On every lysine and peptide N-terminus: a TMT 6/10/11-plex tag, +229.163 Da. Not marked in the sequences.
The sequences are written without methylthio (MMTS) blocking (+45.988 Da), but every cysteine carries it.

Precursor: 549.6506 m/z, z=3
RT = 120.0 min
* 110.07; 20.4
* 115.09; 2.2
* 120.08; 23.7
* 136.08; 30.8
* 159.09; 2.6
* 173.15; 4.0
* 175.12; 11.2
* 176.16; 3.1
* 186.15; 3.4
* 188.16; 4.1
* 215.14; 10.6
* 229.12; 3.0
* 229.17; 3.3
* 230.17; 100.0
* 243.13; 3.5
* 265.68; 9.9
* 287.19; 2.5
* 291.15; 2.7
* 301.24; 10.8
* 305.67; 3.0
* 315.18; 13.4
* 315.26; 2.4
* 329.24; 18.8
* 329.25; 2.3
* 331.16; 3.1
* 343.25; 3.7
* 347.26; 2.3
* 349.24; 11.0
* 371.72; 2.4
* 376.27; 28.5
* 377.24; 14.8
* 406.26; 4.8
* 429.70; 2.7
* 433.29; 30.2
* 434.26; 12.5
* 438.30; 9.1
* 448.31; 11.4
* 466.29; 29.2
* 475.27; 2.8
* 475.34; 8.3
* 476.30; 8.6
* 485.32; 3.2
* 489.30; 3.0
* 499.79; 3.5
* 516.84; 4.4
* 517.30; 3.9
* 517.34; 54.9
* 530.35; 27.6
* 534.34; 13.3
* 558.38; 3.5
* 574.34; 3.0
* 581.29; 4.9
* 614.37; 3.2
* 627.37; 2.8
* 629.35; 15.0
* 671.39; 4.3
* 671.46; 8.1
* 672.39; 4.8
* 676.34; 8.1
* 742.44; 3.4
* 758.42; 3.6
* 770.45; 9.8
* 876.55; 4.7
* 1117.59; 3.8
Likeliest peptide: VHYLFGGNPGK (near certain, 99%)
Modified residues: only the fixed ones; Formula: C72[13C]8H121N17[15N]2O18; Calculated monoisotopic mass: 1645.9346 Da; Precursor error: -2.8 ppm; Matched intensity: 57%; Backbone bonds with an ion: 8 of 10; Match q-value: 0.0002; Residues the ladder does not order: G6-N8
Assigned peaks:
- immonium H, 110.07
- immonium F, 120.08
- immonium Y, 136.08
- intact tag, 230.17
- y3(2+), 265.68
- a1, 301.24
- b3(2+), 315.18
- b1, 329.24
- b4(2+), 371.72
- y1, 376.27
- y2, 433.29
- a2, 438.30
- b2, 466.29
- y3, 530.35
- y4-17, 627.37
- b3, 629.35
- b4, 742.44
- y6, 758.42
- b8, 1117.59

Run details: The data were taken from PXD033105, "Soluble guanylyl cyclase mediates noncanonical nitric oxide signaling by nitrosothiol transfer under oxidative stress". Species in the dataset: Mus musculus and Rattus norvegicus. The study asks how soluble guanylyl cyclase (GC1) alpha subunit transfers nitrosothiols to other proteins (transnitrosation) under oxidative stress, including to oxidized thioredoxin 1 and RhoA. Cysteine S-nitrosation targets were identified by TMT-labelled quantitative proteomics with biotin-switch enrichment of modified peptides. The proteins underwent trypsin digestion. Instrument = Q Exactive HF.